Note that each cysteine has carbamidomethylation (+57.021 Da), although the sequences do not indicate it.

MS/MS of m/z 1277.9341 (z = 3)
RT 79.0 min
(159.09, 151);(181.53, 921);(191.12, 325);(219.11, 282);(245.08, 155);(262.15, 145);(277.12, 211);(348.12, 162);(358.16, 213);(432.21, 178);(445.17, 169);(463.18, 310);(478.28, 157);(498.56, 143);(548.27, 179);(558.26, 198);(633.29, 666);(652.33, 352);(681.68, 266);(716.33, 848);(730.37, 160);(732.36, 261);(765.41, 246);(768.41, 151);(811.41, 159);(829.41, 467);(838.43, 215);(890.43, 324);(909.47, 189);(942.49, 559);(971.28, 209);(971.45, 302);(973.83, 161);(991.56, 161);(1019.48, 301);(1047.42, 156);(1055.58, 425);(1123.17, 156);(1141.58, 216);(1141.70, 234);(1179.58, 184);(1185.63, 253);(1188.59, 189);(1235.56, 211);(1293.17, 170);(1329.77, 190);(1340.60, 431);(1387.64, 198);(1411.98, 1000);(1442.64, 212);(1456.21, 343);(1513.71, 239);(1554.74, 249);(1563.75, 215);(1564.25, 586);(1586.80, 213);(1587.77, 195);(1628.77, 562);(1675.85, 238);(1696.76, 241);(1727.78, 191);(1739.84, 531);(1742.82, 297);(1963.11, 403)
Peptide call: AFEDLETDDFTTATGHIN[+0.9840]LPENSQELLLGTYM[+15.9949]TK
Match probability: 75%
Also possible: none of these (25%)
Neutral mass: 3830.780 Da
Peaks accounted for: 558.26 y4 | 716.33 y6 | 829.41 y7 | 942.49 y8 | 1055.58 y9 | 1739.84 y15 | 1188.59 y21 2+ | 1456.21 y26 2+ | 1513.71 y27 2+ | 1564.25 y28 2+ | 1628.77 y29 2+ | 1742.82 y31 2+ | 219.11 b2 | 463.18 b4 | 652.33 y6-CH4SO | 765.41 y7-CH4SO | 811.41 y7-H2O | 1675.85 y15-CH4SO | 1179.58 y21-H2O 2+ | 445.17 b4-H2O | 191.12 a2 | 358.16 int. EDL

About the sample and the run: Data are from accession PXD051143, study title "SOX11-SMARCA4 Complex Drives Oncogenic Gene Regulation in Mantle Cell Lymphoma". The origin of the sample is Homo sapiens. The proteins had been digested by trypsin. Acquisition: HCD on Orbitrap Fusion Lumos.